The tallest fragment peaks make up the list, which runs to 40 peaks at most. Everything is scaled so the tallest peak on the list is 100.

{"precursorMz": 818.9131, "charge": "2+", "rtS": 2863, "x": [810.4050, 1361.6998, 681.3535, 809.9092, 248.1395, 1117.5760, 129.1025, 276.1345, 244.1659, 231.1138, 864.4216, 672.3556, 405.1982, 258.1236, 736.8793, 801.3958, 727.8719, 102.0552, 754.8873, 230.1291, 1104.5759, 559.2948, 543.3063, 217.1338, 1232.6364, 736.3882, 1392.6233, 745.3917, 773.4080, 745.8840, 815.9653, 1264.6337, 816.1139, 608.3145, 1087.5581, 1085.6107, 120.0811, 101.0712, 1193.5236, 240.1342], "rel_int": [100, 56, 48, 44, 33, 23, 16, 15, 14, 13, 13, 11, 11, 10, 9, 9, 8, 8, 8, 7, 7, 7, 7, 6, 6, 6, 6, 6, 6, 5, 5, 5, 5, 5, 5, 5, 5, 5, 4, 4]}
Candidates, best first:
1) QFPFPRPPHQKEE - secure
Modified residues: none | Molecular formula: C76H109N21O20 | Calculated mass: 1635.8158 Da | Precursor error: -2.5 ppm
Explained peaks:
a1 101.0712
immonium E 102.0552
immonium F 120.0811
a2 248.1395
b2-H2O 258.1236
b2 276.1345
y3 405.1982
y9 2+ 559.2948
b11-NH3 2+ 672.3556
y11 2+ 681.3535
b12-H2O 2+ 736.3882
b12-NH3 2+ 736.8793
b12 2+ 745.3917
y12-H2O 2+ 745.8840
y12 2+ 754.8873
b6 773.4080
p-H2O 2+ 809.9092
p-NH3 2+ 810.4050
y7 864.4216
b9-NH3 1087.5581
b9 1104.5759
y9 1117.5760
b10 1232.6364
y11 1361.6998

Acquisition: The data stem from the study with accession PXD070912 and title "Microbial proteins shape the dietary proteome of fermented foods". Sample conditions: material: tempeh; extract: SDS lysate, S-Trap tryptic peptides. The digestion used trypsin. Peptides were fragmented with HCD and the spectra were recorded on Orbitrap Exploris 480.